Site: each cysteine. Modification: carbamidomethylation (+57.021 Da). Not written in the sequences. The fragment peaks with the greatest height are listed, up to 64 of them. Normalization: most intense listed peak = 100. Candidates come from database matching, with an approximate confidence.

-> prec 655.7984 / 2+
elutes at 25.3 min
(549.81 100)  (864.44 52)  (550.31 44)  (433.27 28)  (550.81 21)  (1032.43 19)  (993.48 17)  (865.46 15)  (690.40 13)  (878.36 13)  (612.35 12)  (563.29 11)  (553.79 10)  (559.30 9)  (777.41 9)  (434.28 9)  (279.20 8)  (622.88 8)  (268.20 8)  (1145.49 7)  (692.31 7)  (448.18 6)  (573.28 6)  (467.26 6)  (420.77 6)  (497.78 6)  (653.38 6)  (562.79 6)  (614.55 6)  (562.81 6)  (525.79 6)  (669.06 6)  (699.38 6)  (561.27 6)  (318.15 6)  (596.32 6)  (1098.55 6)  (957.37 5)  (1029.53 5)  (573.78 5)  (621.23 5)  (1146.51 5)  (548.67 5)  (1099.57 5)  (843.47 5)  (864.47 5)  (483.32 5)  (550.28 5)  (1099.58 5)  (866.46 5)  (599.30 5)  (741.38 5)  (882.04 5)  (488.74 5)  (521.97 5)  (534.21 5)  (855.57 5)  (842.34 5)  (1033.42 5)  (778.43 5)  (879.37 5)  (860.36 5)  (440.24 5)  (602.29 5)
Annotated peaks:
279.20,y2 +LF
433.27,y4 +PG
690.40,y6 +KE
777.41,y7 +S
864.44,y8 +S
993.48,y9 +E
562.79,y10²⁺ +M
534.21,b5
621.23,b6 +S
878.36,b8 +KE
1032.43,b10 +PG
1145.49,b11 +L
553.79,y10-H2O²⁺
860.36,b8-H2O
957.37,b9-H2O
434.28,y4+i
778.43,y7+i
879.37,b8+i
1033.42,b10+i
1146.51,b11+i
Peptide candidates:
* ADMESSKEPGLF, very strong
Modified residues: none
Elemental formula: C56H87N13O21S
Calculated monoisotopic mass: 1309.5860 Da
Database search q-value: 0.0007
From protein: Guanylate kinase (GUK1, Q16774)
Residues the ladder does not order: A1-D2, K7-E8, P9-G10

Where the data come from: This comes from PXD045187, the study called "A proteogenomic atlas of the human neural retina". Taxon: Homo sapiens. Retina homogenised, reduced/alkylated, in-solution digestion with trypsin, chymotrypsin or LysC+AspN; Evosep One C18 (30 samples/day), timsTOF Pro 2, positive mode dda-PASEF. Sample details: material: neural retina; clinical group: healthy (no visual impairment). The sample was digested using chymotrypsin. Measurements were performed with timsTOF Pro 2 as the instrument. Fragment m/z values are accurate only to about 0.5.